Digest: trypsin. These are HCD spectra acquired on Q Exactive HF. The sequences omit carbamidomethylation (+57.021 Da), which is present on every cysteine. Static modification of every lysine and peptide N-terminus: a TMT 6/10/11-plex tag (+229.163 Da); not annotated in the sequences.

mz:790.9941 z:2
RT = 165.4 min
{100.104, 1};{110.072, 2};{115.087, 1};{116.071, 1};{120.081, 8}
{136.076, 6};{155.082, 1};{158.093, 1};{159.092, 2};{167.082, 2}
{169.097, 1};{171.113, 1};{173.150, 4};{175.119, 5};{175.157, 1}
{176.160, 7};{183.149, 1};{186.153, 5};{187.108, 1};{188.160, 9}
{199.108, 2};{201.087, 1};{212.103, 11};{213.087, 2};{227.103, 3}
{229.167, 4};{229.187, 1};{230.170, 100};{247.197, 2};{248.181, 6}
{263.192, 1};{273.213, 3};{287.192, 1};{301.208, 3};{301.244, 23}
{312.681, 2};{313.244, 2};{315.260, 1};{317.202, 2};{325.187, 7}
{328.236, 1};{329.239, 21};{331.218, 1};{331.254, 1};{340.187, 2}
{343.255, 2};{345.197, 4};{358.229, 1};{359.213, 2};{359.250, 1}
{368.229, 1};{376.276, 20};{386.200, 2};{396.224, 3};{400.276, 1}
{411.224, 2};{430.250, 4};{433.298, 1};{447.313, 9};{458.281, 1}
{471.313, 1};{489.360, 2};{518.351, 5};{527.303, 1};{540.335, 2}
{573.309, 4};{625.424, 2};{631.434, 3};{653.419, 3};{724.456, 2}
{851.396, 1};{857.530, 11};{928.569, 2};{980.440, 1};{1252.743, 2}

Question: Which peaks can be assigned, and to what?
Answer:
376.276 → y_1 +K
447.313 → y_2 +A
518.351 → y_3 +A
631.434 → y_4 +L
857.530 → y_6 +PE
928.569 → y_7 +A
1252.743 → y_10 +PNL
329.239 → b_1 +V
540.335 → b_3 +PN
653.419 → b_4 +L
724.456 → b_5 +A
359.250 → y_1-NH3
301.244 → a_1
625.424 → a_4
325.187 → int. PNL
340.187 → int. PEL
396.224 → int. PNLA
411.224 → int. LAPE
230.170 → whole tag

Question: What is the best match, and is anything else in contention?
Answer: VPNLAPELAAK
Est. probability: 0.99

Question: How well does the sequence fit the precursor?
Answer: Calculation gives m/z 790.9924, hence an error of +2.1 ppm.

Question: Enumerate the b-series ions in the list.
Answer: b1, b3, b4 and b5.

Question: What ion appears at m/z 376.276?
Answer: Ion y_1 is the peak at m/z 376.276: the last residue (K), charge 1+.

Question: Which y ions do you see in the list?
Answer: y1, y2, y3, y4, y6, y7 and y10.